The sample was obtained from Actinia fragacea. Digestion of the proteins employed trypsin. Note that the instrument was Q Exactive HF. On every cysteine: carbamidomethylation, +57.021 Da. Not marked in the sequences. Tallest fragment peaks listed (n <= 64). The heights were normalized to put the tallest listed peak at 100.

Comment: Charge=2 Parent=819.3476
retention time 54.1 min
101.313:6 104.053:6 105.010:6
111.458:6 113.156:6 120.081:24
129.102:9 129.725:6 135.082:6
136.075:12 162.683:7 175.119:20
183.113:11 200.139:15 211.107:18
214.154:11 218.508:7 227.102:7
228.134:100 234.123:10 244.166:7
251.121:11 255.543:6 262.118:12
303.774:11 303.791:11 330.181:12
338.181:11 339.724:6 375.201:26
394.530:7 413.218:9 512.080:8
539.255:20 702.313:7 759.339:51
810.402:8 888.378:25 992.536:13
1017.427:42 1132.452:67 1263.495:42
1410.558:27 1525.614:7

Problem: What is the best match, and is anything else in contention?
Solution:
1) INFMDEEGYSNYR, 0.99

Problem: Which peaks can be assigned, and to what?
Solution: y(1) 175.119 | y(2) 338.181 | y(4) 539.255 | y(5) 702.313 | y(6) 759.339 | y(7) 888.378 | y(8) 1017.427 | y(9) 1132.452 | y(10) 1263.495 | y(11) 1410.558 | b(2) 228.134 | b(3) 375.201 | b(2)-NH3 211.107 | a(2) 200.139 | int NF-CO 234.123 | int NF 262.118 | Imm-M 104.053 | Imm-F 120.081 | Imm-Y 136.075